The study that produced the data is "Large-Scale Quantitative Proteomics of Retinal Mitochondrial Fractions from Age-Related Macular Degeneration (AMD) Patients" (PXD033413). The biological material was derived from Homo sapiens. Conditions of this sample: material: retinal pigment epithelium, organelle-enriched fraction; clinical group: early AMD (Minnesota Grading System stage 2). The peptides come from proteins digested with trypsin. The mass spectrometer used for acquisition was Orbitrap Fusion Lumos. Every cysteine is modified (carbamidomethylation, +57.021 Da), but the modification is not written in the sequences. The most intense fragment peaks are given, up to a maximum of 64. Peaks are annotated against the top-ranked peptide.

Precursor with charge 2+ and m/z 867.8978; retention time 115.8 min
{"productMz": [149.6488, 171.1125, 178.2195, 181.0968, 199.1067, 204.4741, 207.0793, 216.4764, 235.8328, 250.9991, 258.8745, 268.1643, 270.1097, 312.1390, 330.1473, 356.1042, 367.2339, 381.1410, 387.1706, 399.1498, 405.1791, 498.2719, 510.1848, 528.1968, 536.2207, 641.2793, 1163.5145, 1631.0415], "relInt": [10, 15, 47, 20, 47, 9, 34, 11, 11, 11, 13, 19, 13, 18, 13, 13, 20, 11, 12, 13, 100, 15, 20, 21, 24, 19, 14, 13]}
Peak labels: 207.0793 (y2); 405.1791 (y4); 536.2207 (y5); 387.1706 (y4-H2O); 356.1042 (b3-H2O); 528.1968 (b5-H2O); 641.2793 (b6-H2O); 268.1643 (internal PAV); 312.1390 (internal MPT-H2O); 330.1473 (internal MPT); 367.2339 (internal PAVV); 498.2719 (internal PAVVM)
Candidates: {"EEDATLSSPAVVMPTMG": 0.60, "anything else": 0.40}